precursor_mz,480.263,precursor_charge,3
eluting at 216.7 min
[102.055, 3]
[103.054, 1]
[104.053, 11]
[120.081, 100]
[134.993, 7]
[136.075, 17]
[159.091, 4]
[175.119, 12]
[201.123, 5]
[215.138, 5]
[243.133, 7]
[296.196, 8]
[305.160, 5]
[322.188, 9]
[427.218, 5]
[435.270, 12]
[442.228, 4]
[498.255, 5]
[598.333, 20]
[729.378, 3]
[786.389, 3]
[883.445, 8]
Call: VTLLEPGMYIFR
P(correct): 99%
Calculated mass: 1437.7690 Da
Explained intensity: 91%
Bonds covered: 8 of 11
Protein: Uncharacterized protein (PP_1795, Q88LY1)
Location: 17-28
Taxon: Pseudomonas putida
What each peak is:
ion	m/z
immonium E	102.055
immonium M	104.053
immonium F	120.081
immonium Y	136.075
y1	175.119
b2	201.123
internal-TL	215.138
internal-LE	243.133
b3-H2O	296.196
y2-NH3	305.160
y2	322.188
y3	435.270
y7^2+	442.228
y4	598.333
y5	729.378
y6	786.389
y7	883.445

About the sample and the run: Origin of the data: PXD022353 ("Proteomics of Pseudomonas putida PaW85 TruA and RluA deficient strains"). Sample: Pseudomonas putida KT2440. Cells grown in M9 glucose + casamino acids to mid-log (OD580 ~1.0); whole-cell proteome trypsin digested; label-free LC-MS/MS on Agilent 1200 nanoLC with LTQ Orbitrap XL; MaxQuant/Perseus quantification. Sample details: strain: PaW85 (KT2440 isogenic); material: whole cells; genotype: truA deletion; medium: M9 glucose + casamino acids; time: mid-log phase. The digesting enzyme was trypsin. Run on LTQ Orbitrap XL.